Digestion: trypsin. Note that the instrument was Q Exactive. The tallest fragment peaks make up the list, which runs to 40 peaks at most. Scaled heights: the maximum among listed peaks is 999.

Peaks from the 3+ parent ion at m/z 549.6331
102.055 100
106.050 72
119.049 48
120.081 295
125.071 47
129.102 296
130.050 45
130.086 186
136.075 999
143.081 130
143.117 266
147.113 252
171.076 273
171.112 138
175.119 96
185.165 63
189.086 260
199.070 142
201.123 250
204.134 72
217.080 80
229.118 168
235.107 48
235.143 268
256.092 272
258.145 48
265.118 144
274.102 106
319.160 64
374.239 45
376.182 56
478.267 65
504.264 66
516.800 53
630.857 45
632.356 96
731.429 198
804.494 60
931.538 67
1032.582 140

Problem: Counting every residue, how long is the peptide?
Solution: The peptide is 15 residues long.

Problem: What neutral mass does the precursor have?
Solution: 1645.877 Da, calculated as (m/z − 1.00728) × 3.

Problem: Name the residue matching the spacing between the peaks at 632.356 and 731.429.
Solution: Observed 99.073, residue mass 99.068, matched to valine (V).

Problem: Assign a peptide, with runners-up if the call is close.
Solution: N(+0.98)TGIVETSIVKDIEK
Confidence in the match: high

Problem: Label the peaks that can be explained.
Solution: 102.055: Imm-E, 129.102: y1-H2O, 130.086: y1-NH3, 147.113: y1, 189.086: a2, 199.070: b2-H2O, 217.080: b2, 256.092: b3-H2O, 258.145: y2-H2O, 274.102: b3, 504.264: y4, 516.800: y9++, 630.857: y11++, 632.356: y5, 731.429: y6, 931.538: y8, 1032.582: y9

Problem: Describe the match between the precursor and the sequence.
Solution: Using the theoretical m/z of 549.6331, one obtains an error of 0.0 ppm.

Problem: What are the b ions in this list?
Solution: b2 and b3.

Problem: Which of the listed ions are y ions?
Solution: y1, y4, y5, y6, y8, y9 and y11.